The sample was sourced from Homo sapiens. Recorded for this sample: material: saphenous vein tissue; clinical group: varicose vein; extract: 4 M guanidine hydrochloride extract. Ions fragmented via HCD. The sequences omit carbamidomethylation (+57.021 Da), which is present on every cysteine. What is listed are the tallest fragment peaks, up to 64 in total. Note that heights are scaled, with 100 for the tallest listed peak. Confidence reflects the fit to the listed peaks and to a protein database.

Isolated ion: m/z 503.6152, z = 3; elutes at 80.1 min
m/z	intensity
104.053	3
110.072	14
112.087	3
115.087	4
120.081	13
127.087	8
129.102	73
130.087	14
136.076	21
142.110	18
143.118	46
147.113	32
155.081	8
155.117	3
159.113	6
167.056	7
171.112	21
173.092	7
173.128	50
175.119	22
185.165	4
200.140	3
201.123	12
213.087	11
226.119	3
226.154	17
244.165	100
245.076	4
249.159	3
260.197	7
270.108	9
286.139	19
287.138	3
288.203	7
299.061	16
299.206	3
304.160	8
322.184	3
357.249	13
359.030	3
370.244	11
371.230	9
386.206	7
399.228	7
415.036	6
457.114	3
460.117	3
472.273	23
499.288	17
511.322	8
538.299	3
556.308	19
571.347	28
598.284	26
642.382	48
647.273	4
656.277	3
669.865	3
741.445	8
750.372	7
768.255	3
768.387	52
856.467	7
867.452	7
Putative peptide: GLKAEGPDVAVDLPK
Confidence: firm
Mods: none
Chemical formula: C67H113N17O22
Theoretical neutral mass: 1507.8246 Da
Precursor mass error: -0.6 ppm
Intensity explained: 67%
Organism: Homo sapiens
Precursor neutral mass: 1507.824 Da
Residues the ladder does not order: G1-L2
Matched peaks:
y1	147.113
y2	244.165
y3	357.249
y4	472.273
y5	571.347
y6	642.382
y7	741.445
y7^2+	371.230
y8	856.467
y13^2+	669.865
b2	171.112
b3	299.206
b4	370.244
b5	499.288
b6	556.308
b8	768.387
b9	867.452
y1-18	129.102
y1-17	130.087
y2-18	226.154
b6-18	538.299
b8-18	750.372
a2	143.118
internal GP-28	127.087
internal GP	155.081
internal KA	200.140
internal PD	213.087
internal GPD	270.108
internal DVA	286.139
internal KAEG	386.206